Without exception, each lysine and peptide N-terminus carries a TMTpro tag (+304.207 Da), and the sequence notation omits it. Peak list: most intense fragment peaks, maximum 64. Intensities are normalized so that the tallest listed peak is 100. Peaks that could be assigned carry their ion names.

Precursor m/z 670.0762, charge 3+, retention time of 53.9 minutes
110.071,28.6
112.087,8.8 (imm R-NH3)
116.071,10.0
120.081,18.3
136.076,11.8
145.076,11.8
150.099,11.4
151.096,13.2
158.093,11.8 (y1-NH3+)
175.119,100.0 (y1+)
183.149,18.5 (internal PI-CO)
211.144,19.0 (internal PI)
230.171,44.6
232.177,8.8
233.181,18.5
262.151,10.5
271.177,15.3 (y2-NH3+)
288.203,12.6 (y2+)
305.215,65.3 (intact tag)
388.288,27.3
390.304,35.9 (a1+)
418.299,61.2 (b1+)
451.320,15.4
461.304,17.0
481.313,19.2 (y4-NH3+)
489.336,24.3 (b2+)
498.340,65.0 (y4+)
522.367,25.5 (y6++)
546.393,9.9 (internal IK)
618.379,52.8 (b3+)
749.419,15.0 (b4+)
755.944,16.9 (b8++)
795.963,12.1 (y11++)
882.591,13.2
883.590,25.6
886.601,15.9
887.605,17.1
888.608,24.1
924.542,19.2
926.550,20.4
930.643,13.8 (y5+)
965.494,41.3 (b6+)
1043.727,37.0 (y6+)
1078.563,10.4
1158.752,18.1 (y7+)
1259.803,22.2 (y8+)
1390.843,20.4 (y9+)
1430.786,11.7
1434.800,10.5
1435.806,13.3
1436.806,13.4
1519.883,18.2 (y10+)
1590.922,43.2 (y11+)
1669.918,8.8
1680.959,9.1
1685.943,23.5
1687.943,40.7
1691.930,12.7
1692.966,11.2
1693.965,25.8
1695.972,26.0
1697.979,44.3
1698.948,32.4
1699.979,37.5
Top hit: IAEMTDIKPILR
Assignment confidence: 0.99
Formula: C78[13C]14H160N18[15N]4O24S
Error: +1.0 ppm
Bonds covered: 10 of 11
Protein: Presequence protease, mitochondrial (PITRM1, Q5JRX3)
Position in protein: 752-763

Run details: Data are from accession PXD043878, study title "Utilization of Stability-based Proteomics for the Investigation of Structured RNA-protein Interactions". Taxonomy: Homo sapiens. The digest was prepared with trypsin. Fragment spectra were generated by HCD and measured on Orbitrap Exploris 480.